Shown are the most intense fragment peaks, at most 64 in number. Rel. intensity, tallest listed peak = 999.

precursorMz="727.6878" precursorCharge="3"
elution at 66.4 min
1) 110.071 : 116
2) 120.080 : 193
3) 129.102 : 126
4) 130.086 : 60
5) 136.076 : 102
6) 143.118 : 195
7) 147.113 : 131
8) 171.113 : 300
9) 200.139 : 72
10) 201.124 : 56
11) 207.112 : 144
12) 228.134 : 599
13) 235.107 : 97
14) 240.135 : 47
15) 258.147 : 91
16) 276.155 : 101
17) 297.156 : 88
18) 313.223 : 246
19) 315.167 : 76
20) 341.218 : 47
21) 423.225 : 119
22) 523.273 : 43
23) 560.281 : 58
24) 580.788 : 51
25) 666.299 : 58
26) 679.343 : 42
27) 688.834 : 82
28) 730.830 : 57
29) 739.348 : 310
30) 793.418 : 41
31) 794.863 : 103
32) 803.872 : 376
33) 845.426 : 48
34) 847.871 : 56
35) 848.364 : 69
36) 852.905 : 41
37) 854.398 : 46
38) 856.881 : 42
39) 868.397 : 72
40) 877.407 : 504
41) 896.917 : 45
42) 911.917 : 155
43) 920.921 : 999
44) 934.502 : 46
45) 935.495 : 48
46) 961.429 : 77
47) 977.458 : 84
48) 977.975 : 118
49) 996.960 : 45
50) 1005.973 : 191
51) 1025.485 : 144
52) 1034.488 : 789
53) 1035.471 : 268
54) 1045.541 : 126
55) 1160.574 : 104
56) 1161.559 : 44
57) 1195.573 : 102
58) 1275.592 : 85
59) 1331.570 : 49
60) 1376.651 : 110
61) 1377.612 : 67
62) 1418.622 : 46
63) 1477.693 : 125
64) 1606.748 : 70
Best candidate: IGGLSFETTDDSLREHFEK
Posterior probability: 0.99
Competing matches: n/a
Modified residues: none | Theoretical neutral mass: 2180.0386 Da | Cleavages seen: 16 of 18 | Observed mass: 2180.042 Da | Peptide ends: one end was not made by the enzyme | Order not shown by the fragments: S12-L13, R14-E15
What each peak is: 110.071 [imm(H)], 120.080 [imm(F)], 129.102 [y_1-H2O], 130.086 [y_1-NH3], 143.118 [a_2], 147.113 [y_1], 171.113 [b_2], 200.139 [a_3], 201.124 [int. LS], 207.112 [int. SF-CO], 228.134 [b_3], 235.107 [int. SF], 258.147 [y_2-H2O], 276.155 [y_2], 313.223 [a_4], 315.167 [int. GGLS], 341.218 [b_4], 423.225 [y_3], 523.273 [y_8++], 560.281 [y_4], 580.788 [y_9++], 688.834 [y_11++], 730.830 [y_12-NH3++], 739.348 [y_12++], 794.863 [y_13-H2O++], 803.872 [y_13++], 845.426 [y_6], 868.397 [y_14-H2O++], 877.407 [y_14++], 911.917 [y_15-H2O++], 920.921 [y_15++], 977.458 [y_16++], 996.960 [y_17-H2O++], 1005.973 [y_17++], 1025.485 [y_18-H2O++], 1034.488 [y_18++], 1045.541 [y_8], 1160.574 [y_9], 1275.592 [y_10], 1376.651 [y_11], 1477.693 [y_12], 1606.748 [y_13]

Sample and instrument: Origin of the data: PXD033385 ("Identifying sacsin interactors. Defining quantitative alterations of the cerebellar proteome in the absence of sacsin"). Species in the dataset: Homo sapiens and Mus musculus. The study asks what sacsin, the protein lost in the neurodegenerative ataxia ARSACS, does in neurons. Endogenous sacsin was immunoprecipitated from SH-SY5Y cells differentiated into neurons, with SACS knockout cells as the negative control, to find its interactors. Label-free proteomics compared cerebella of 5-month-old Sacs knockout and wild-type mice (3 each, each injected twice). Recorded for this sample: strain: C57BL/6; material: cerebellum; genotype: Sacs knockout; extract: whole tissue lysate (8 M urea); method: Orbitrap Exploris 480. Digested with trypsin. The experiment used HCD for fragmentation.